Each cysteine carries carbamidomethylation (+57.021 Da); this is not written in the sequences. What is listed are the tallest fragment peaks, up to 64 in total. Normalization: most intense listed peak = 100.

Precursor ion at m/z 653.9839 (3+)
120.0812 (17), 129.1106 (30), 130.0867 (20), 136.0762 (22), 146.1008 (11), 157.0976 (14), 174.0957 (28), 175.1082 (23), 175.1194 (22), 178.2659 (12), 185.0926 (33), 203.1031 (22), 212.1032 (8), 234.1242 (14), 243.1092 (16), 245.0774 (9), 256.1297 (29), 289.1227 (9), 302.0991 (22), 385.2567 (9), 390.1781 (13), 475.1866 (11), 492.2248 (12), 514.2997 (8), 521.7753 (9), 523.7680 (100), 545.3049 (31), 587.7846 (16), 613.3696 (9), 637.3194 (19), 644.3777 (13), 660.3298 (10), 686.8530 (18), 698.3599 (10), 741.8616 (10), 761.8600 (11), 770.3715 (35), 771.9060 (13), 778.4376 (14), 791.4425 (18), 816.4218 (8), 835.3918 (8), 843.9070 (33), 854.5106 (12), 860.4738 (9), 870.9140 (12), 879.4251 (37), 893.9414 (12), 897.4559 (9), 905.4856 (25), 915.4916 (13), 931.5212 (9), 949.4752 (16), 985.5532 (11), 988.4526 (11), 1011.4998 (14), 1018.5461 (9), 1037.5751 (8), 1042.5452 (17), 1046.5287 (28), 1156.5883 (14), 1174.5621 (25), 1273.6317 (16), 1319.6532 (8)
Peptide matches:
1) TTAFGYYNHNFVGLAER (almost certain, 99%)
Modified residues: none
Elemental formula: C90H126N24O26
Theoretical neutral mass: 1958.9275 Da
Explained intensity: 42%
Bond coverage: 12 of 16
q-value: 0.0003
Measured neutral mass: 1958.930 Da
Residues whose order the peaks leave open: G13-E16
Ions assigned: y15 2+ at 879.4251 | y13 2+ at 770.3715 | y14 2+ at 843.9070 | b2-H2O at 185.0926 | y5 at 545.3049 | b3-H2O at 256.1297 | y8 at 905.4856 | a2 at 175.1082 | b2 at 203.1031 | immonium Y at 136.0762 | y1 at 175.1194 | y7 at 791.4425 | immonium F at 120.0812 | y9 at 1042.5452 | y10 at 1156.5883 | internal-VG at 157.0976 | y6 at 644.3777 | y15-NH3 2+ at 870.9140 | y13-NH3 2+ at 761.8600 | y11 2+ at 660.3298 | y12 2+ at 741.8616 | y9 2+ at 521.7753 | y11 at 1319.6532 | y14-NH3 2+ at 835.3918

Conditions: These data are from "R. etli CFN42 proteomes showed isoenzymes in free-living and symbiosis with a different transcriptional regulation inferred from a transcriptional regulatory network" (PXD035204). This sample is of Rhizobium etli CFN 42 origin. Recorded for this sample: strain: CFN42; material: free-living cells; setting: free-living culture; time: 6 h growth; medium: minimal medium with ammonium chloride and succinate. The protein sample was treated with trypsin for digestion. For these measurements the instrument was LTQ and fragmentation was done by HCD.